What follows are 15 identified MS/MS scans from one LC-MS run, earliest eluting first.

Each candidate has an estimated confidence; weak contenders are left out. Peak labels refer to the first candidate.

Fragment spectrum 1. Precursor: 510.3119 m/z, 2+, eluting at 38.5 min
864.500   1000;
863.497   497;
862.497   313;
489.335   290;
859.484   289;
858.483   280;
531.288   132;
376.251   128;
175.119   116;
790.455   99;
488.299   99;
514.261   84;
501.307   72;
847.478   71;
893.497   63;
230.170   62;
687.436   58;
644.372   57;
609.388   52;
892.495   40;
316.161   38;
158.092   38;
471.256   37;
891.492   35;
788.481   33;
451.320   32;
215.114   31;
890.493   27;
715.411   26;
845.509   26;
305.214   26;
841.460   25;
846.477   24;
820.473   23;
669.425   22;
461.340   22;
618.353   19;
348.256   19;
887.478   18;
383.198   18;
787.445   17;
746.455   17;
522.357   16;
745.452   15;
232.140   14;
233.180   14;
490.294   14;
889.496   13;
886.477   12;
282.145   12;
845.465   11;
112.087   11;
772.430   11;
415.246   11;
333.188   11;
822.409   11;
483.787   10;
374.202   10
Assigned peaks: 175.119 = y1+; 232.140 = y2+; 333.188 = y3+; 531.288 = y5+; 644.372 = y6+; 376.251 = b1+; 489.335 = b2+; 687.436 = b4+; 788.481 = b5+; 845.509 = b6+; 158.092 = y1-NH3+; 215.114 = y2-NH3+; 316.161 = y3-NH3+; 514.261 = y5-NH3+; 669.425 = b4-H2O+; 348.256 = a1+; 461.340 = a2+; 501.307 = precursor-H2O++; 112.087 = immonium R-NH3; 305.214 = whole tag
Proposed sequence: [TMTpro]-AIPTTGR [0.95]; else [TMTpro]-ALPTTGR [0.05]
These differ only by I and L, which have the same mass.

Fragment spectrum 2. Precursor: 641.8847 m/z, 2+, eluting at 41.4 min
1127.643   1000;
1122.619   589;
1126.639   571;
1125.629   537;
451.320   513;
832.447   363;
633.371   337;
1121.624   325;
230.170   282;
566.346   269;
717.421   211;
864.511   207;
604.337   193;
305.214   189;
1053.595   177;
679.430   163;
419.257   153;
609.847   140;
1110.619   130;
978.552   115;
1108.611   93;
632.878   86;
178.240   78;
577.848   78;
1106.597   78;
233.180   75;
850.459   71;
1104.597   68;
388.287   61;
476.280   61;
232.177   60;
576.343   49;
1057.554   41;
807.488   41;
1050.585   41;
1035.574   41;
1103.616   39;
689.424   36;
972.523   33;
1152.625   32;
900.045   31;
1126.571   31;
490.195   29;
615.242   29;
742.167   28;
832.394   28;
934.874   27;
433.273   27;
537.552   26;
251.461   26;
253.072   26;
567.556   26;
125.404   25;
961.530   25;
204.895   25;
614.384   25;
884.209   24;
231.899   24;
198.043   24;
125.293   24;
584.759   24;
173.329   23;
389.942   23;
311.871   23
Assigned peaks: 451.320 = y1+; 566.346 = y2+; 679.430 = y3+; 807.488 = y5+; 864.511 = y6+; 419.257 = b1+; 476.280 = b2+; 604.337 = b4+; 717.421 = b5+; 832.447 = b6+; 576.343 = a4+; 689.424 = a5+; 632.878 = precursor-H2O++; 633.371 = precursor-NH3++; 305.214 = whole tag
Proposed sequence: [TMTpro]-NGGAIDK[TMTpro] [0.95]

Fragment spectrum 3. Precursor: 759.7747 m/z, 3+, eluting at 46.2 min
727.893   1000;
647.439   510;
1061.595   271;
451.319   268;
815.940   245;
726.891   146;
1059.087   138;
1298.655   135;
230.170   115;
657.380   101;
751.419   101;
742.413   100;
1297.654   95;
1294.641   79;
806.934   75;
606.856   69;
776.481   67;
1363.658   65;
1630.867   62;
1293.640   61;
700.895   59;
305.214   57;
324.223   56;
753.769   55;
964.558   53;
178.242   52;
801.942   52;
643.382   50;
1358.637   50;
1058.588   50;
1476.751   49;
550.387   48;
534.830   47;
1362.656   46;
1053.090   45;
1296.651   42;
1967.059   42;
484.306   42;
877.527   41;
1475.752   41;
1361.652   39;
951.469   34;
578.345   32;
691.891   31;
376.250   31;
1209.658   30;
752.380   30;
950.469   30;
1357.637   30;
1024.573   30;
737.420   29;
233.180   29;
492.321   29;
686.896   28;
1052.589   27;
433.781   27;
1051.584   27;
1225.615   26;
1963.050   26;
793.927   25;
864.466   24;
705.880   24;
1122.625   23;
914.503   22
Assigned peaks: 451.319 = y1+; 550.387 = y2+; 647.439 = y3+; 324.223 = y3++; 776.481 = y4+; 877.527 = y5+; 964.558 = y6+; 1122.625 = y8+; 1209.658 = y9+; 433.781 = b2++; 484.306 = b3++; 534.830 = b4++; 578.345 = b5++; 606.856 = b6++; 657.380 = b7++; 700.895 = b8++; 751.419 = b9++; 1630.867 = b10+; 815.940 = b10++; 864.466 = b11++; 691.891 = b8-H2O++; 742.413 = b9-H2O++; 806.934 = b10-H2O++; 753.769 = precursor-H2O+++; 305.214 = whole tag
Proposed sequence: [TMTpro]-K[TMTpro]ETTSGTSTEPVK[TMTpro] [0.99]

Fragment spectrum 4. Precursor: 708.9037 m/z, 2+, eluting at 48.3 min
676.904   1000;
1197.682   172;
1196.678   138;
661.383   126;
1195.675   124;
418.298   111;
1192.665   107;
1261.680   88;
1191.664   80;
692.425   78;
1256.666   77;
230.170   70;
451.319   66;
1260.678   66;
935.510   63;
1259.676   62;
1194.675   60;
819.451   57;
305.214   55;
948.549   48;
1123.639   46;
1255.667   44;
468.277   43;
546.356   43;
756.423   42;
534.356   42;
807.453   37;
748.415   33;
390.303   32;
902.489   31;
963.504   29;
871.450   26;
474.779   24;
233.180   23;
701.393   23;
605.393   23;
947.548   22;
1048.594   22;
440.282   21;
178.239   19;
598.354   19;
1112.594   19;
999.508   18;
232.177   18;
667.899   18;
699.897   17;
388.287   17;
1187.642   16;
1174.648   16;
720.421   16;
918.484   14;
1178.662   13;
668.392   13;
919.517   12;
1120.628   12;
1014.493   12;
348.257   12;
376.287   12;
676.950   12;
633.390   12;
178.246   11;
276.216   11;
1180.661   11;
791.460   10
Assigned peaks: 451.319 = y1+; 598.354 = y2+; 756.423 = y4+; 871.450 = y5+; 999.508 = y6+; 418.298 = b1+; 546.356 = b2+; 661.383 = b3+; 748.415 = b4+; 819.451 = b5+; 534.356 = y2-CH4SO+; 605.393 = y3-CH4SO+; 692.425 = y4-CH4SO+; 807.453 = y5-CH4SO+; 935.510 = y6-CH4SO+; 902.489 = b6-CH4SO+; 390.303 = a1+; 633.390 = a3+; 720.421 = a4+; 791.460 = a5+; 676.904 = precursor-CH4SO++; 699.897 = precursor-H2O++; 305.214 = whole tag
Proposed sequence: [TMTpro]-LQDSAM[Oxidation]K[TMTpro] [0.99]

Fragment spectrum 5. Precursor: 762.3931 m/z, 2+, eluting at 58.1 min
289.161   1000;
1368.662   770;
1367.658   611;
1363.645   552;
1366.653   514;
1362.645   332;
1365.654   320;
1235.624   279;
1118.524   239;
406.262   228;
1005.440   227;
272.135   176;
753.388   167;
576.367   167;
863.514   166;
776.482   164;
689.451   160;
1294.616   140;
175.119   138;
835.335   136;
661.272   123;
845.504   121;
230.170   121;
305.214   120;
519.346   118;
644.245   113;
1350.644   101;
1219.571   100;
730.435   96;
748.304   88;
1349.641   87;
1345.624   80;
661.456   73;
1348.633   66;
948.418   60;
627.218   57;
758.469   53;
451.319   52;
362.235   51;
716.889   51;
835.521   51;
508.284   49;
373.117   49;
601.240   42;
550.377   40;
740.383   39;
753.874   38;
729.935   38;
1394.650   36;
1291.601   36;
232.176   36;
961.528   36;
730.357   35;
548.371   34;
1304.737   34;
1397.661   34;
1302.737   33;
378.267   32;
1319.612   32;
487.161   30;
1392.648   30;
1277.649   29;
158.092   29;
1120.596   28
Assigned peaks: 175.119 = y1+; 289.161 = y2+; 661.272 = y5+; 748.304 = y6+; 835.335 = y7+; 948.418 = y8+; 1005.440 = y9+; 1118.524 = y10+; 406.262 = b1+; 519.346 = b2+; 576.367 = b3+; 689.451 = b4+; 776.482 = b5+; 863.514 = b6+; 1120.596 = b8+; 1235.624 = b9+; 158.092 = y1-NH3+; 272.135 = y2-NH3+; 644.245 = y5-NH3+; 758.469 = b5-H2O+; 845.504 = b6-H2O+; 378.267 = a1+; 548.371 = a3+; 661.456 = a4+; 835.521 = a6+; 753.388 = precursor-H2O++; 753.874 = precursor-NH3++; 373.117 = PC[Carbamidomethyl]D internal; 487.161 = PC[Carbamidomethyl]DN internal; 305.214 = whole tag
Proposed sequence: [TMTpro]-TLGLSSPC[Carbamidomethyl]DNR [0.99]

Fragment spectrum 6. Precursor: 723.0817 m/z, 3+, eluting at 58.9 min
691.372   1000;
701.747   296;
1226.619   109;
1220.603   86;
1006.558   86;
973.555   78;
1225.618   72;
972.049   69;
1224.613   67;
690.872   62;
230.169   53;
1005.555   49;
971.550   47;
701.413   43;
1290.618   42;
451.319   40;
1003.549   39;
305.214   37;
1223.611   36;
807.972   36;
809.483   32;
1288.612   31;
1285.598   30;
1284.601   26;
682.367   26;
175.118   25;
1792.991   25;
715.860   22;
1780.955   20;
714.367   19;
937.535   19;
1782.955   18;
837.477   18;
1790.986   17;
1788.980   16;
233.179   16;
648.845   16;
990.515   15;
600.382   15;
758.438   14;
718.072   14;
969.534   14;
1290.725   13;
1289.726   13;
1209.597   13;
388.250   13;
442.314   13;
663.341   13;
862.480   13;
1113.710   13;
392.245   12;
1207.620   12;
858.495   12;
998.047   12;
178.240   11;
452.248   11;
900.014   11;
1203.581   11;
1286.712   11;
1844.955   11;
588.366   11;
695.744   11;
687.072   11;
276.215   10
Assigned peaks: 451.319 = y1+; 442.314 = y2++; 1113.710 = y4+; 758.438 = y7++; 807.972 = y8++; 858.495 = y9++; 452.248 = b1+; 1284.601 = b8+; 588.366 = b3-CH4SO+; 701.747 = precursor-CH4SO+++; 305.214 = whole tag; 1285.598 = b8+ isotope
Proposed sequence: [TMTpro]-M[Oxidation]TVC[Carbamidomethyl]LETEK[TMTpro]K[TMTpro] [0.90]

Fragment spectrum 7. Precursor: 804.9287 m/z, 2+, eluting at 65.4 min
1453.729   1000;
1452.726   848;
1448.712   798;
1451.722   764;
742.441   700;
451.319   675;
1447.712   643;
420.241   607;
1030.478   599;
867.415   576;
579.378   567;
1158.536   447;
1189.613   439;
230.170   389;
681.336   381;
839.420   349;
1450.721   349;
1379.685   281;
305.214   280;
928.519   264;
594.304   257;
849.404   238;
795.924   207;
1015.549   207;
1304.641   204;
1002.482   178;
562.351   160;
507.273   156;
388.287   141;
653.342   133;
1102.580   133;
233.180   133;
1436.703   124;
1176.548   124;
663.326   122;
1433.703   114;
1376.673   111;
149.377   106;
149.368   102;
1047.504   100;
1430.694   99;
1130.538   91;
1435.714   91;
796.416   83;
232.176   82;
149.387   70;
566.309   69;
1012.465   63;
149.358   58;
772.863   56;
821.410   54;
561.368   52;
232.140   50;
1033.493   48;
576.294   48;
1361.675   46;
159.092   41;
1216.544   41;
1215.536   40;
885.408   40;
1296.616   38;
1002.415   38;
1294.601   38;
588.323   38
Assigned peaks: 451.319 = y1+; 579.378 = y2+; 742.441 = y3+; 928.519 = y4+; 1015.549 = y5+; 1102.580 = y6+; 1189.613 = y7+; 420.241 = b1+; 507.273 = b2+; 594.304 = b3+; 681.336 = b4+; 867.415 = b5+; 1030.478 = b6+; 1158.536 = b7+; 561.368 = y2-H2O+; 562.351 = y2-NH3+; 576.294 = b3-H2O+; 663.326 = b4-H2O+; 849.404 = b5-H2O+; 1012.465 = b6-H2O+; 566.309 = a3+; 653.342 = a4+; 839.420 = a5+; 1002.482 = a6+; 1130.538 = a7+; 795.924 = precursor-H2O++; 796.416 = precursor-NH3++; 159.092 = immonium W; 305.214 = whole tag
Proposed sequence: [TMTpro]-DSSSWYQK[TMTpro] [0.99]

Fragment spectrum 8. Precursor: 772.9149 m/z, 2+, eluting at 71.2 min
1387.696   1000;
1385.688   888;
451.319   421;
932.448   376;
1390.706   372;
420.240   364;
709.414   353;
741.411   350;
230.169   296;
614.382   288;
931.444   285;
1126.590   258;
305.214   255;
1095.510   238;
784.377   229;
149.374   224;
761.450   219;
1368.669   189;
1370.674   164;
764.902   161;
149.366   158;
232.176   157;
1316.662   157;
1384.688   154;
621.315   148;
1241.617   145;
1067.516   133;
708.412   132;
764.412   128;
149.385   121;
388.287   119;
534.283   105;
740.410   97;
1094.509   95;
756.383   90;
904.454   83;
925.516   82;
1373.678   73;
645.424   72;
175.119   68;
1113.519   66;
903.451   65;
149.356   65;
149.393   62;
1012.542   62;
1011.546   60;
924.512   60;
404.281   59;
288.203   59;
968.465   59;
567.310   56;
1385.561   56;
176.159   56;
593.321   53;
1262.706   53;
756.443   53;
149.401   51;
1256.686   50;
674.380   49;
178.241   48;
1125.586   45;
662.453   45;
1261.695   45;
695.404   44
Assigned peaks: 451.319 = y1+; 614.382 = y2+; 1125.586 = y6+; 420.240 = b1+; 567.310 = b2+; 931.444 = b5+; 1094.509 = b6+; 903.451 = a5+; 305.214 = whole tag
Proposed sequence: [TMTpro]-DFYNSYK[TMTpro] [0.85]

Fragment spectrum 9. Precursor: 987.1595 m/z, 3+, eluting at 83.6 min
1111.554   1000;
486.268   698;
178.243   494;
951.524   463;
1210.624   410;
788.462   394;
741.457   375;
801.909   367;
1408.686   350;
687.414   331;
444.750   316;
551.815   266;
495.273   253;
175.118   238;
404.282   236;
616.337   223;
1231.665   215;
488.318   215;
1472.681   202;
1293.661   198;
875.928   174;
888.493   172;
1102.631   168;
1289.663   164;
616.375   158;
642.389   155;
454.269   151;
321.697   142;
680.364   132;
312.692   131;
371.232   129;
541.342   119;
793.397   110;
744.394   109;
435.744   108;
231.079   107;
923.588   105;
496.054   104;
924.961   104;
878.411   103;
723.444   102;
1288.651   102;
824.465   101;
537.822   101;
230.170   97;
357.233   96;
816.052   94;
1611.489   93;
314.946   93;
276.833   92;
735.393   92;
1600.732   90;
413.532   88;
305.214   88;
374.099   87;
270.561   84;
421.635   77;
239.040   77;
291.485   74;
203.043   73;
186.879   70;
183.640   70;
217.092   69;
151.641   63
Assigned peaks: 175.118 = y1+; 488.318 = y4+; 616.375 = y5+; 687.414 = y6+; 788.462 = y7+; 951.524 = y8+; 1111.554 = y9+; 1210.624 = y10+; 1472.681 = y12+; 1600.732 = y13+; 404.282 = b1+; 541.342 = b2+; 642.389 = b3+; 321.697 = b3++; 741.457 = b4+; 371.232 = b4++; 888.493 = b5+; 444.750 = b5++; 495.273 = b6++; 1102.631 = b7+; 551.815 = b7++; 1231.665 = b8+; 616.337 = b8++; 680.364 = b9++; 744.394 = b10++; 801.909 = b11++; 924.961 = b13++; 1293.661 = y11-CH4SO+; 1408.686 = y12-CH4SO+; 312.692 = b3-H2O++; 723.444 = b4-H2O+; 435.744 = b5-H2O++; 486.268 = b6-H2O++; 735.393 = b10-H2O++; 793.397 = b11-NH3++; 305.214 = whole tag
Proposed sequence: [TMTpro]-VHTVM[Oxidation]TLEQQDM[Oxidation]VC[Carbamidomethyl]YTAQTLVR [0.99]

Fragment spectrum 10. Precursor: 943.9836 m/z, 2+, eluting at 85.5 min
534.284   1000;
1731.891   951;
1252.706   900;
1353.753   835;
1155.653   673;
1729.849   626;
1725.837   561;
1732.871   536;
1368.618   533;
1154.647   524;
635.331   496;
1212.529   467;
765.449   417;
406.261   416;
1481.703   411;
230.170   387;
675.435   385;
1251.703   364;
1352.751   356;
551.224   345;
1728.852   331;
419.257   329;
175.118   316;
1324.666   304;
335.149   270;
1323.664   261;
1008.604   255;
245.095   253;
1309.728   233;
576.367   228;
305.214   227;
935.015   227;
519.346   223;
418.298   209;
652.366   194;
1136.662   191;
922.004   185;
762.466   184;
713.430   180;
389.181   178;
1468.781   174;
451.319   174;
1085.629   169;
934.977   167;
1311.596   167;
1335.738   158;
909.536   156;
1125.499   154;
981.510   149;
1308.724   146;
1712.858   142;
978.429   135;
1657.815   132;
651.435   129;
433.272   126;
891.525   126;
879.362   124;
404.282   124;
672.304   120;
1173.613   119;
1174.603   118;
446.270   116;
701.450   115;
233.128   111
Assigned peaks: 175.118 = y1+; 335.149 = y2+; 551.224 = y4+; 879.362 = y7+; 978.429 = y8+; 1125.499 = y9+; 1212.529 = y10+; 1311.596 = y11+; 1368.618 = y12+; 1481.703 = y13+; 406.261 = b1+; 519.346 = b2+; 576.367 = b3+; 675.435 = b4+; 762.466 = b5+; 909.536 = b6+; 1008.604 = b7+; 1136.662 = b8+; 1712.858 = b13+; 891.525 = b6-H2O+; 934.977 = precursor-H2O++; 305.214 = whole tag
Proposed sequence: [TMTpro]-TLGVSFVQAESEC[Carbamidomethyl]R [0.99]

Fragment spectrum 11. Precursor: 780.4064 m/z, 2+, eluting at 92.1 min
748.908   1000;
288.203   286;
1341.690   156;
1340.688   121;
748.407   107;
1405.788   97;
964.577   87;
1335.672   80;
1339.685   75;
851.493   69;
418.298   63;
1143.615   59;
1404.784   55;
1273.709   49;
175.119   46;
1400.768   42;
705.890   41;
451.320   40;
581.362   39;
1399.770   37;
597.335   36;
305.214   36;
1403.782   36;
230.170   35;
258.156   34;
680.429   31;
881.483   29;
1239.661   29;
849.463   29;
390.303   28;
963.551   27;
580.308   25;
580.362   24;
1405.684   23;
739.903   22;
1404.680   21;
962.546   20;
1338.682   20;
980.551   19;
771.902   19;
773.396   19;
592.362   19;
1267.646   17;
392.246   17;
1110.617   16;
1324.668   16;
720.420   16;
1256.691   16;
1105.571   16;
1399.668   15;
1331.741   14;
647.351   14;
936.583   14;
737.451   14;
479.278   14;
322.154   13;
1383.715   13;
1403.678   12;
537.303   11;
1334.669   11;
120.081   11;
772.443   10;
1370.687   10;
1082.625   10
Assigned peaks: 175.119 = y1+; 322.154 = y2+; 392.246 = b1+; 479.278 = b2+; 592.362 = b3+; 720.420 = b4+; 849.463 = b5+; 962.546 = b6+; 258.156 = y2-CH4SO+; 647.351 = y5-CH4SO+; 748.407 = precursor-CH4SO++; 120.081 = immonium F; 305.214 = whole tag
Proposed sequence: [TMTpro]-SSIQELFEM[Oxidation]R [0.90]
Probable co-eluting peptide: [TMTpro]-IYVGNLPPDIR [z=2] - 288.203 = y2+; 581.362 = b2+; 597.335 = y5+; 680.429 = b3+; 737.451 = b4+; 851.493 = b5+; 881.483 = y8+; 964.577 = b6+; 980.551 = y9+; 1143.615 = y10+; 1273.709 = b9+

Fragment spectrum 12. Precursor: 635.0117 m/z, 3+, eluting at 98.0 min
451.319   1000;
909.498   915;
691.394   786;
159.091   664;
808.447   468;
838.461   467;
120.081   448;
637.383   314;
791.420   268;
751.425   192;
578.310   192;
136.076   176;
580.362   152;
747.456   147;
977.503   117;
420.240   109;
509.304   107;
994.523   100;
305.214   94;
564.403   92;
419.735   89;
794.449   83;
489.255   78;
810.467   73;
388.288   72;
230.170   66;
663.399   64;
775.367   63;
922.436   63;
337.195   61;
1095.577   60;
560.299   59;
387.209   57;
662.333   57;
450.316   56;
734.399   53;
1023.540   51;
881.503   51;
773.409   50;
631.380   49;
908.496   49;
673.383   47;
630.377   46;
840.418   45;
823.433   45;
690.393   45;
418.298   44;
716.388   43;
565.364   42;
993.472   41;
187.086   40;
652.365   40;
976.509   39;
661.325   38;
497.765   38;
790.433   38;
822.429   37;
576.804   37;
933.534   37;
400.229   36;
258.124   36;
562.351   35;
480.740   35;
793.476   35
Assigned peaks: 451.319 = y1+; 580.362 = y2+; 637.383 = y3+; 751.425 = y4+; 808.447 = y5+; 994.523 = y6+; 497.765 = y6++; 420.240 = b1+; 578.310 = b3+; 691.394 = b4+; 838.461 = b5+; 909.498 = b6+; 1095.577 = b7+; 562.351 = y2-H2O+; 734.399 = y4-NH3+; 790.433 = y5-H2O+; 791.420 = y5-NH3+; 976.509 = y6-H2O+; 977.503 = y6-NH3+; 489.255 = y6-NH3++; 560.299 = b3-H2O+; 673.383 = b4-H2O+; 663.399 = a4+; 810.467 = a5+; 881.503 = a6+; 258.124 = AW internal; 120.081 = immonium F; 159.091 = immonium W; 305.214 = whole tag
Proposed sequence: [TMTpro]-DGTLFAWGNGEK[TMTpro] [0.99]

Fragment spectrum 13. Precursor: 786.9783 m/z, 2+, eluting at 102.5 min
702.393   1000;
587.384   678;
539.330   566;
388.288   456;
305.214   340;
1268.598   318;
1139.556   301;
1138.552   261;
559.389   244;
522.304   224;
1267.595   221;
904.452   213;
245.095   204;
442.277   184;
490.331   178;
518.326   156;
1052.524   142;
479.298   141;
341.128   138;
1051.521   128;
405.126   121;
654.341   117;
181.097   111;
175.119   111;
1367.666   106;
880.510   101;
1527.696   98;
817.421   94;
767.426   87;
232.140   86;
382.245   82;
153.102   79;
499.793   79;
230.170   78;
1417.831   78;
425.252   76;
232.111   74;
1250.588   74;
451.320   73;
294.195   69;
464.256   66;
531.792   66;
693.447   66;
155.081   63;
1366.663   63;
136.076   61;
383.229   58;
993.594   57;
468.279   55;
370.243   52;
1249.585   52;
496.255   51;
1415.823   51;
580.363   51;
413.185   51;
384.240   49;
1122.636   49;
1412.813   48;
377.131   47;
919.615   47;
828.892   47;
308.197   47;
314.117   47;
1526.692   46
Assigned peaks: 451.320 = y1+; 580.363 = y2+; 693.447 = y3+; 919.615 = y5+; 468.279 = b1+; 654.341 = b3+; 767.426 = b4+; 880.510 = b5+; 993.594 = b6+; 1122.636 = b7+; 136.076 = immonium Y; 305.214 = whole tag
Proposed sequence: [TMTpro]-YADLLLEK[TMTpro] [0.90]

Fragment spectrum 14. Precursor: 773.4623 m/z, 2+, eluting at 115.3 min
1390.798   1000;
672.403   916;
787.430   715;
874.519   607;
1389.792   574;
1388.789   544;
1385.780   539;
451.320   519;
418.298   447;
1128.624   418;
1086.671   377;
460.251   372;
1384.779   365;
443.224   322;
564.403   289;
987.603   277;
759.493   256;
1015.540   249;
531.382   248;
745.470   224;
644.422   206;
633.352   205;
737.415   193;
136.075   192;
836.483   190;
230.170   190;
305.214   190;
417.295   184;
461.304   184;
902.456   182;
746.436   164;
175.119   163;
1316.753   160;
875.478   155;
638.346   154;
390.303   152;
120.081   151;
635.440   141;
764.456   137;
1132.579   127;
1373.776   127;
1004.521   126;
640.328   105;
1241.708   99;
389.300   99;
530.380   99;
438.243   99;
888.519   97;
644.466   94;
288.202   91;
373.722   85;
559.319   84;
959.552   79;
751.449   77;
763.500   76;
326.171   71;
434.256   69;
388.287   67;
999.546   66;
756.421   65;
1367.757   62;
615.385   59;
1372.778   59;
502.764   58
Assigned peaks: 175.119 = y1+; 460.251 = y4+; 559.319 = y5+; 672.403 = y6+; 787.430 = y7+; 902.456 = y8+; 1015.540 = y9+; 1128.624 = y10+; 418.298 = b1+; 531.382 = b2+; 644.466 = b3+; 759.493 = b4+; 874.519 = b5+; 987.603 = b6+; 1086.671 = b7+; 443.224 = y4-NH3+; 390.303 = a1+; 764.456 = precursor-H2O++; 305.214 = whole tag
Proposed sequence: [TMTpro]-LLLDDLVPTSR [0.99]

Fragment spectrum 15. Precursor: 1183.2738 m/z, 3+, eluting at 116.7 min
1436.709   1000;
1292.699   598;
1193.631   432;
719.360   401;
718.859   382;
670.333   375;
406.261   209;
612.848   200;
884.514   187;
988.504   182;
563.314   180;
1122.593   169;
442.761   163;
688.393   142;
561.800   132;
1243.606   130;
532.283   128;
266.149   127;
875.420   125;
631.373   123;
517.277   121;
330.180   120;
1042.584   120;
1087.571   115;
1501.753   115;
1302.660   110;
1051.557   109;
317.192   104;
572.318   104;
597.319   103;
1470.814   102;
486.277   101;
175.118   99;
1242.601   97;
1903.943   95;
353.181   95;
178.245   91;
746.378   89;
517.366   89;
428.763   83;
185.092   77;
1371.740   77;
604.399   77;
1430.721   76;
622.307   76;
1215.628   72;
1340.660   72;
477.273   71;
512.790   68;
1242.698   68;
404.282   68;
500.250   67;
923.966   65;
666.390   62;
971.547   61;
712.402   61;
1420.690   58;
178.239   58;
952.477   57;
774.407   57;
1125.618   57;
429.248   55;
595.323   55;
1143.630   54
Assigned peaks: 175.118 = y1+; 317.192 = y3+; 532.283 = y5+; 746.378 = y7+; 875.420 = y8+; 988.504 = y9+; 1087.571 = y10+; 1215.628 = y11+; 1302.660 = y12+; 1430.721 = y13+; 1501.753 = y14+; 1903.943 = y18+; 952.477 = y18++; 406.261 = b1+; 631.373 = b3+; 688.393 = b4+; 884.514 = b6+; 971.547 = b7+; 1042.584 = b8+; 1143.630 = b9+; 1242.698 = b10+; 1371.740 = b11+; 1470.814 = b12+; 1125.618 = b9-H2O+
Proposed sequence: [TMTpro]-TPQGPVSATVEVSSPTGFAQSQVLEDVSQAAR [0.99]

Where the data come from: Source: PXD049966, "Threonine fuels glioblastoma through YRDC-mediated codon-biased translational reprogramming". Species sampled: Homo sapiens. Sample conditions: strain: GSC456; material: glioblastoma stem cells; health: glioblastoma; fraction: 04. Proteolysis: trypsin. The measurements used Orbitrap Fusion Lumos as the mass spectrometer and HCD for fragmentation.